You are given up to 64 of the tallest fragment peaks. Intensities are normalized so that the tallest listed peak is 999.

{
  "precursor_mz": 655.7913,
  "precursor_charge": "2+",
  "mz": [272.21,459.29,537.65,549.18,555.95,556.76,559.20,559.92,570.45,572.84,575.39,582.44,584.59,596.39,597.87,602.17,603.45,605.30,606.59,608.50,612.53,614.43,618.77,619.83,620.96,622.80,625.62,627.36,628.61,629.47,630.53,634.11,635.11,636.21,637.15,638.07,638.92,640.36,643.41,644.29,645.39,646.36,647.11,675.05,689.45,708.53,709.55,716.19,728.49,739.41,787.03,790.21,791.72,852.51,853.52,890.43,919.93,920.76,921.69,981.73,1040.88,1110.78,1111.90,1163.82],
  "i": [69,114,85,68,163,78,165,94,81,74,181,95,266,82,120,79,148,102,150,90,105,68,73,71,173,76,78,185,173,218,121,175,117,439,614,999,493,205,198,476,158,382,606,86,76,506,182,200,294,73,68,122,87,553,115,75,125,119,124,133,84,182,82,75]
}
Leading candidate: AEEEGSPTTDFK [highly likely]
Modified residues: none
Chemical formula: C55H83N13O24
Calculated monoisotopic mass: 1309.5674 Da
Error: +0.5 ppm
Share of listed intensity explained: 23%
Cleavages seen: 4 of 11
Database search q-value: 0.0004
Observed mass: 1309.568 Da
Ions assigned:
b4	459.29
y10++	555.95
b6	603.45
p-H2O++	647.11
y6	708.53
y6 isotope	709.55
y8	852.51
y8 isotope	853.52
y9	981.73
y10	1110.78
y10 isotope	1111.90

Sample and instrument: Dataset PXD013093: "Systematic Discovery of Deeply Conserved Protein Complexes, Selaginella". This sample is of Selaginella moellendorffii origin. Native extract in Tris/NaCl/NP40 buffer; SEC or triple-column ion exchange (PolyWax, PolyWax, PolyCAT) HPLC fractionation; SP3 or ultrafiltration buffer exchange, reduction/alkylation, trypsin digest, C18 desalting; 75 min data-dependent LC-MS/MS on Orbitrap Fusion/Lumos. Sample details: run type: fraction series; material: green tissue; extract: native protein extract, size exclusion chromatography; fraction: SEC fraction 03. Proteins were proteolysed with trypsin. MS/MS acquired on Orbitrap Fusion Lumos. Fragments were measured at unit resolution, so match them within 0.5 m/z.